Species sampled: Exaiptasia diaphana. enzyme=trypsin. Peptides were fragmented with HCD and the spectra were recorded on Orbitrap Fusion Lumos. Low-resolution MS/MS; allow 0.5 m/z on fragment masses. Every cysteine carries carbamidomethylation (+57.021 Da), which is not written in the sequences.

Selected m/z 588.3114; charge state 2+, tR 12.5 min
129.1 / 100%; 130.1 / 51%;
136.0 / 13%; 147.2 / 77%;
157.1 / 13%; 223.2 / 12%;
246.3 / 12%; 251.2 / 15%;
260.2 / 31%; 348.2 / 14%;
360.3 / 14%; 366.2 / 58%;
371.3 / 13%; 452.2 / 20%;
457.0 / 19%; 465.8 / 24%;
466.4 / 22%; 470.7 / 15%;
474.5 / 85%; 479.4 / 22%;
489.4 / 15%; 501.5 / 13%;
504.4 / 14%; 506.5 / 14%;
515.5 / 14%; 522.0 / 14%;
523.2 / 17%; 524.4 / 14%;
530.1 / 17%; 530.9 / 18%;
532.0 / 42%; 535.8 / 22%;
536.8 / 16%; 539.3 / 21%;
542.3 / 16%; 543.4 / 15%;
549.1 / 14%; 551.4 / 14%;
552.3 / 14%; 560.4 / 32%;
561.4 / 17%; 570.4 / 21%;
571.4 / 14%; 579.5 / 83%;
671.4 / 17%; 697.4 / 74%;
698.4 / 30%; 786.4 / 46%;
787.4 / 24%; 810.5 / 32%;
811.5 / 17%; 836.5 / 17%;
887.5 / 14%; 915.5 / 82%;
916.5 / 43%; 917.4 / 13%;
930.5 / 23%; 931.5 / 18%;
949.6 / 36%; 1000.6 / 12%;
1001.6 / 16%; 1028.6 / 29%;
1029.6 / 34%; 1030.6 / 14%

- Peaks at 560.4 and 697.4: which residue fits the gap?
  The spacing comes out at 137.0. That corresponds to histidine (H), residue mass 137.1.

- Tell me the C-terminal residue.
  Lysine, written K.

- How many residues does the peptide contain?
  Peptide length = 10 residues.

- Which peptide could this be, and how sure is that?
  LDHLHAENVK
Estimated confidence: 0.99

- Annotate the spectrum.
  m/z 147.2: y1 +K
m/z 246.3: y2 +V
m/z 360.3: y3 +N
m/z 489.4: y4 +E
m/z 560.4: y5 +A
m/z 697.4: y6 +H
m/z 810.5: y7 +L
m/z 474.5: y8^2 +H
m/z 532.0: y9^2 +D
m/z 366.2: b3 +LDH
m/z 479.4: b4 +L
m/z 930.5: b8
m/z 1029.6: b9 +V
m/z 515.5: b9^2
m/z 129.1: y1-H2O
m/z 348.2: b3-H2O
m/z 1001.6: a9
m/z 579.5: precursor-H2O^2
m/z 698.4: y6 iso1
m/z 811.5: y7 iso1
m/z 1030.6: b9 iso1

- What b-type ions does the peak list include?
  b3, b4, b8 and b9.

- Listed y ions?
  y1, y2, y3, y4, y5, y6, y7, y8 and y9.

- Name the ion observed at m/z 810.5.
  m/z 810.5 is due to y7, that is, the last 7 residues (LHAENVK), charge 1+.